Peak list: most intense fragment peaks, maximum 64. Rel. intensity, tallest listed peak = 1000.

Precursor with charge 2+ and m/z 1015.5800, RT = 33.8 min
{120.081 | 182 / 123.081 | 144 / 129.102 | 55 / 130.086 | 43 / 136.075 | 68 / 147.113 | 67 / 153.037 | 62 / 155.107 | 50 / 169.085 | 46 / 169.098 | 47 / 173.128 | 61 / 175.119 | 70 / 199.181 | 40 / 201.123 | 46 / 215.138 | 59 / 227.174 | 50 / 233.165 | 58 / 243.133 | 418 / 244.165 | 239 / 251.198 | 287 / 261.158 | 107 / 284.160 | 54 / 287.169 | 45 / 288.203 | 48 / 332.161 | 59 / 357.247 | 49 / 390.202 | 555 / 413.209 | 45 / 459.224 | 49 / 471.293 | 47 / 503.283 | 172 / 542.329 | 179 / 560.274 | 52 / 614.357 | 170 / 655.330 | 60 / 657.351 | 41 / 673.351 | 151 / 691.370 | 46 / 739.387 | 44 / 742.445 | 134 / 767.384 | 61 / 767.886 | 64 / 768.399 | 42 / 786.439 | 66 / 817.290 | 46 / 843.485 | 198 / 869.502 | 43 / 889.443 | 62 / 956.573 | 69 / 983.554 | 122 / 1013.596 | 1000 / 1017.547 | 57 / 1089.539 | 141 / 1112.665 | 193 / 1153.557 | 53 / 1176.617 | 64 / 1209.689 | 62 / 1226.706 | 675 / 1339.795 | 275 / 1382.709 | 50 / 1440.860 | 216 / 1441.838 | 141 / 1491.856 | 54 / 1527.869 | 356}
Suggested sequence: LEFLSTINVGLTSIANLPK
Chance of being right: 99%
Other candidates: none in contention
PTMs: none; Matched intensity: 68%; From protein: Acidic leucine-rich nuclear phosphoprotein 32 family member A (ANP32A, P39687); Location: 44-62; Order not shown by the fragments: L1-E2, S5-T6, S13-I14
What each peak is:
1013.596: y10
1226.706: y12
390.202: b3
243.133: b2
1527.869: y15
1339.795: y13
244.165: y2
843.485: y8
1112.665: y11
120.081: imm(F)
542.329: y5
503.283: b4
673.351: b6-H2O
742.445: y7
261.158: FL internal
956.573: y9
147.113: y1
786.439: b7-H2O
1209.689: y12-NH3
173.128: LS-CO internal
215.138: a2
233.165: FL-CO internal
1017.547: b9
129.102: y1-H2O
357.247: y3
471.293: y4
201.123: LS internal
691.370: b6
130.086: y1-NH3

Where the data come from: organism=Homo sapiens. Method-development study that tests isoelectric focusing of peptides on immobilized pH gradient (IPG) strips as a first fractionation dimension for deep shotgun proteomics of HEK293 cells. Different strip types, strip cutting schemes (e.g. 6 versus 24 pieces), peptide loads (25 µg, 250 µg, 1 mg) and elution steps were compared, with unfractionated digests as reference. The sample: run type: fraction series; strain: HEK293; material: cells; fraction: 10. Fragmentation was done with HCD.